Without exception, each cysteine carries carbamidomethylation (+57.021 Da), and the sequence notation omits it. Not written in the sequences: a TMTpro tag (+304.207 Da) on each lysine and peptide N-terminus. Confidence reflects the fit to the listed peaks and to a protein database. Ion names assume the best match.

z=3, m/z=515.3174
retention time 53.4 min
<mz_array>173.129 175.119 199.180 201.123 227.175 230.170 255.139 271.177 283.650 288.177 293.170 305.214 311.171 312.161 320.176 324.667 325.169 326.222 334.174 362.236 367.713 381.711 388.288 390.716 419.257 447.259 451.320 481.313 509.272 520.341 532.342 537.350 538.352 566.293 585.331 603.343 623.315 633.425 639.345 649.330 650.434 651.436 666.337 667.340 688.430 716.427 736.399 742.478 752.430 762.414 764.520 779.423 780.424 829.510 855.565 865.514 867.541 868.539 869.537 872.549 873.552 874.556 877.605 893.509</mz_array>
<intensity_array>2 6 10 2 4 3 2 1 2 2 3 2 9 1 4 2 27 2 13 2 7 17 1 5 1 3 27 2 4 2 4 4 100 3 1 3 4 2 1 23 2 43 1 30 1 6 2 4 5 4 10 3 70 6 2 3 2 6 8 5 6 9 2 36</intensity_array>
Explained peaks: 451.32 y1 +K, 538.35 y2 +S, 651.44 y3 +I, 326.22 y3(2+), 764.52 y4 +L, 877.61 y5 +L, 362.24 b1 +G, 509.27 b2 +M[Oxidation], 566.29 b3 +G, 667.34 b4 +T, 780.42 b5 +L, 893.51 b6 +L, 520.34 y2-H2O, 633.43 y3-H2O, 481.31 y6-NH3(2+), 603.34 b4-CH4SO, 649.33 b4-H2O, 716.43 b5-CH4SO, 762.41 b5-H2O, 829.51 b6-CH4SO, 639.35 a4, 752.43 a5, 865.51 a6, 173.13 IS-CO internal, 199.18 LL-CO internal, 201.12 IS internal, 227.18 LL internal, 305.21 tag ion
Proposed sequence: GM[Oxidation]GTLLISK
Probability: 0.99
Other candidates: none close
Calculated monoisotopic mass: 1542.9300 Da
Precursor mass error: +0.2 ppm
Explained intensity: 70%
Cleavages seen: 8 of 8
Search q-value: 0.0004
Cleavage: one end was not made by the enzyme

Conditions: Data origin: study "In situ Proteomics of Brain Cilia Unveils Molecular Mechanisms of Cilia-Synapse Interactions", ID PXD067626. The sample was taken from Mus musculus. Protein digestion was performed with trypsin. Fragmentation type: HCD.